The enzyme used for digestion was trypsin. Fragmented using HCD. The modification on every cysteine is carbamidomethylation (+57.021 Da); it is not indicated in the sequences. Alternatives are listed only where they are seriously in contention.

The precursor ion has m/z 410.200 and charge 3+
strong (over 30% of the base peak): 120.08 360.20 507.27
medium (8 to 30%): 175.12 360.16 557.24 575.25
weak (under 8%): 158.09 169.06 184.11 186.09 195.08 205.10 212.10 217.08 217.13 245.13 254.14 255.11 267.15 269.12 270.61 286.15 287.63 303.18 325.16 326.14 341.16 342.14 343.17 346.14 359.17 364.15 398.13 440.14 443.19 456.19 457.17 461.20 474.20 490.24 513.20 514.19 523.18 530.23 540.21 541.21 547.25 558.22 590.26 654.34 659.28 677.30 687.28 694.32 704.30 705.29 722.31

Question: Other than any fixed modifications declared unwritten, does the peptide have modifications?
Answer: No, there is none to report.

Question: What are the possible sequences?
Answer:
- NPFDTFFGQR (prob. 0.90)

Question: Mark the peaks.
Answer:
120.08  immonium F
158.09  y1-NH3
175.12  y1
184.11  a2
186.09  int(GQ)
195.08  b2-NH3
205.10  int(FG)
212.10  b2
217.08  int(DT)
217.13  int(PF-CO)
245.13  int(PF)
254.14  y4²⁺
286.15  y2-NH3
303.18  y2
341.16  b3-H2O
342.14  b3-NH3
343.17  y3-NH3
346.14  int(FDT-H2O)
359.17  b3
360.16  int(PFD)
360.20  y3
364.15  int(FDT)
456.19  b4-H2O
457.17  b4-NH3
461.20  int(PFDT)
474.20  b4
490.24  y4-NH3
507.27  y4
547.25  a5
557.24  b5-H2O
558.22  b5-NH3
575.25  b5
654.34  y5
694.32  a6
704.30  b6-H2O
705.29  b6-NH3
722.31  b6

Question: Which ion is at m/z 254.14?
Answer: For m/z 254.14, the assignment is y4²⁺: the last 4 residues (FGQR), charge 2+.